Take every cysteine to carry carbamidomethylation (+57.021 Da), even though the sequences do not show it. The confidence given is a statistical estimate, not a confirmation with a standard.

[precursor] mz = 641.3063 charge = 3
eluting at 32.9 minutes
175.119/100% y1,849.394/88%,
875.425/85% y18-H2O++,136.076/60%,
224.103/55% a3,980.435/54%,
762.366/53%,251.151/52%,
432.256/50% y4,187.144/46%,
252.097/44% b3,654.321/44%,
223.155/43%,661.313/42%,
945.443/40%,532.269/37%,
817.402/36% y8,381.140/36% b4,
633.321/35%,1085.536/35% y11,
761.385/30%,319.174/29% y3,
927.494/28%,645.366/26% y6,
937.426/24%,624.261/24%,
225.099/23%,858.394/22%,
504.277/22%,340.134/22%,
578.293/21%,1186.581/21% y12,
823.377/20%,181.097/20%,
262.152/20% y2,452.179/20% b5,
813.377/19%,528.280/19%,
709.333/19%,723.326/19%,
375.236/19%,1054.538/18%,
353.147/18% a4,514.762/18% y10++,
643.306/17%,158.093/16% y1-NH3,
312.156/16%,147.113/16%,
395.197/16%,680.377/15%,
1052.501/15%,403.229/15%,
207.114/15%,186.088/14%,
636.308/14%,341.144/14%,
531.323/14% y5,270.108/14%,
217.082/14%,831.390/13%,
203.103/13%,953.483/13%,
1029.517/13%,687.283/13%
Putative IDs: {"N[-17.0265]GPEAANVTGPNGDNVIGSR": "60%", "NGPEAAN[-17.0265]VTGPNGDNVIGSR": "10%"}
Positional isomers that this scan does not fully resolve.

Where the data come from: Protein cleavage by trypsin. The peptide ions were fragmented by HCD.